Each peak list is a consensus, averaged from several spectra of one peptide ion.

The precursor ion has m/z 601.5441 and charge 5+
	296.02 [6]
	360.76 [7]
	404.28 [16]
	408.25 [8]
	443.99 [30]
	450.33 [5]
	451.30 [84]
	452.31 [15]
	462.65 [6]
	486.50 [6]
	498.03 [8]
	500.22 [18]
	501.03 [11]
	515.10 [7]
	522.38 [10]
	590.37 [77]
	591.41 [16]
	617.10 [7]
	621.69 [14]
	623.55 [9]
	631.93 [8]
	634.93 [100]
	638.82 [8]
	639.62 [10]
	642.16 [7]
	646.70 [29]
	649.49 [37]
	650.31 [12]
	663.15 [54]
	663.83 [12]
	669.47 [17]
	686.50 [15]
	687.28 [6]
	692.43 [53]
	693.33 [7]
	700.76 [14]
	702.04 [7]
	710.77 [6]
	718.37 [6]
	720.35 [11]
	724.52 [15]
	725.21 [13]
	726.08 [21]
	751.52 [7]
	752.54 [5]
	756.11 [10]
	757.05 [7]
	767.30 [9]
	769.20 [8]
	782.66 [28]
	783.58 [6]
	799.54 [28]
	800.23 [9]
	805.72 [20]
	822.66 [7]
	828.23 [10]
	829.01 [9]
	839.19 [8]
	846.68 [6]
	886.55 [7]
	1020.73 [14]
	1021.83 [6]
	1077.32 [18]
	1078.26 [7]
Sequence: (+304.21)-VWPQAIPQFLVGHFDILDTAK(+304.21) 0.99
Formula: C129[13C]14H219N33[15N]2O35
Monoisotopic mass: 3002.6843 Da
Matched intensity: 33%
Taxon: Arabidopsis thaliana
Order not shown by the fragments: P3-A5, I6-D15, L17-D18
Labelled peaks:
y(1) 451.30
y(2) 522.38
y(3) 623.55
y(19)(3+) 805.72
b(1) 404.28
b(2) 590.37
b(5) 886.55
b(5)(2+) 443.99
b(15)(2+) 1020.73
b(16)(2+) 1077.32
y(4)-18 720.35
y(11)-18(2+) 751.52
b(3)-18 or y(15)(3+) 669.47
y(1) M+1 452.31
b(2) M+1 591.41

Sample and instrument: The biological source of the sample is Arabidopsis thaliana. Method used for fragmentation: CID. Fragment tolerance: 0.5 m/z.